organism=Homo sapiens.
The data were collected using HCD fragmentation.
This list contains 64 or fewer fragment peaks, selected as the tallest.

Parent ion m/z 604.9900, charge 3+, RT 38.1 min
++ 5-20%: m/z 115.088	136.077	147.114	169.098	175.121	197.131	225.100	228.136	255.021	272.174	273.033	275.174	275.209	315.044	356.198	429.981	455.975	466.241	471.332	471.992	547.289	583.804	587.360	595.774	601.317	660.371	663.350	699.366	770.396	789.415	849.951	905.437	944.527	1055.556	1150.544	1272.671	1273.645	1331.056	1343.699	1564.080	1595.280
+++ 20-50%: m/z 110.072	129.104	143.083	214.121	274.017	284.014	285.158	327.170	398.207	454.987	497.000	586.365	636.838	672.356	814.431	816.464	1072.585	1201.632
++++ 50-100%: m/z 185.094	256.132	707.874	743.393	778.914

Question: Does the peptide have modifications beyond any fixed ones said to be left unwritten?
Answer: The answer is yes: acetylation on the N-terminus.

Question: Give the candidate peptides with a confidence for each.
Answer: {"[Acetyl]-AAAAAAAAEEKREEKVR": "99%"}

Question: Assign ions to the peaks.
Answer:
| m/z | ion |
|---|---|
| 175.121 | y1 |
| 185.094 | b2 |
| 214.121 | AAA internal |
| 228.136 | a3 |
| 256.132 | b3 |
| 285.158 | AAAA internal |
| 327.170 | b4 |
| 398.207 | b5 |
| 660.371 | y5 |
| 770.396 | b15 2+ |
| 816.464 | y6 |

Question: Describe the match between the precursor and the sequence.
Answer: Theoretical m/z 604.9903; mass error -0.4 ppm.

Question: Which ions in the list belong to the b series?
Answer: b2, b3, b4, b5 and b15.